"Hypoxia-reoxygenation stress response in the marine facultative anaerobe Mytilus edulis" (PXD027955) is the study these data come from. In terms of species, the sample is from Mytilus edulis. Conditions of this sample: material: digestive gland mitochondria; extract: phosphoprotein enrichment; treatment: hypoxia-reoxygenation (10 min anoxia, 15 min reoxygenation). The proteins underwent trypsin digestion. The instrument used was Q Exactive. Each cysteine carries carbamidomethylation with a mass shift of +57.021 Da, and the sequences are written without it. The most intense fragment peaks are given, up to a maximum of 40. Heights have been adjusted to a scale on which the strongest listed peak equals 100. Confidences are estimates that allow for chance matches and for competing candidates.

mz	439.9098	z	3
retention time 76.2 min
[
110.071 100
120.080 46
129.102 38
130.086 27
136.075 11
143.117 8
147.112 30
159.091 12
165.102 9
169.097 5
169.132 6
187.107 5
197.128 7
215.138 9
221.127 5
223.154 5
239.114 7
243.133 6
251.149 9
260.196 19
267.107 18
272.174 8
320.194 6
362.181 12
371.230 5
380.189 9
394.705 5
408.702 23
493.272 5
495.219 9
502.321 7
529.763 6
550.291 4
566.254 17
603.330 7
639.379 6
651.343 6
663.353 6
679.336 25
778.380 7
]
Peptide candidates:
1. HEIDALHLEIK (secure)
Bond coverage: 8 of 10; Precursor neutral mass: 1316.708 Da; Order taken from the database: H1-E2, L8-E9
Peak annotations: 110.071 imm H; 129.102 y1-H2O; 130.086 y1-NH3; 147.112 y1; 215.138 EI-CO internal; 223.154 LH-CO internal; 239.114 a2; 243.133 EI internal; 251.149 LH internal; 260.196 y2; 267.107 b2; 320.194 y5^2+; 362.181 b3-H2O; 371.230 y3-H2O; 380.189 b3; 408.702 b7^2+; 493.272 LHLE internal; 495.219 b4; 502.321 y4; 529.763 b9^2+; 566.254 b5; 639.379 y5; 651.343 a6; 679.336 b6